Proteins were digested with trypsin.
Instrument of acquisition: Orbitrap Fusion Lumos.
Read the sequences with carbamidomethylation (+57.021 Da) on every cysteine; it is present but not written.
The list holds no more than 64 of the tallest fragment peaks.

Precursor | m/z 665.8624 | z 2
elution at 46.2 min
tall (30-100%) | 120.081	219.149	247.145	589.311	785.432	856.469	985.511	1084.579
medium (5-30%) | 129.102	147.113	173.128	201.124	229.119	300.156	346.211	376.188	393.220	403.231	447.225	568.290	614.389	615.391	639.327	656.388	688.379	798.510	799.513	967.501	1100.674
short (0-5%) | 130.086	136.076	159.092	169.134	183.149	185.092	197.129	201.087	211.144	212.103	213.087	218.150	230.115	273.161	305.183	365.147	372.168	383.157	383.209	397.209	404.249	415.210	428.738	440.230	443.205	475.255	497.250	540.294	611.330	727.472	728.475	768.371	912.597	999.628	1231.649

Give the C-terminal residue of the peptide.
Lysine, K.

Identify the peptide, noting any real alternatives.
VFVEAPVWGGAAK
Confidence: almost certain, 99%

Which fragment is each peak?
147.113 y1 +K, 218.150 y2 +A, 403.231 y5 +GGA, 589.311 y6 +W, 688.379 y7 +V, 785.432 y8 +P, 393.220 y8++, 856.469 y9 +A, 428.738 y9++, 1084.579 y11 +VE, 1231.649 y12 +F, 247.145 b2 +VF, 346.211 b3 +V, 475.255 b4 +E, 985.511 b9, 129.102 y1-H2O, 130.086 y1-NH3, 201.124 y2-NH3, 967.501 b9-H2O, 219.149 a2, 169.134 PV-CO internal, 197.129 PV internal, 201.087 EA internal, 229.119 VE internal, 300.156 VEA internal, 372.168 WGGA internal, 376.188 FVE internal, 383.209 PVW internal, 397.209 VEAP internal, 440.230 PVWG internal, 447.225 FVEA internal, 497.250 PVWGG internal, 568.290 PVWGGA internal, 120.081 F immonium, 159.092 W immonium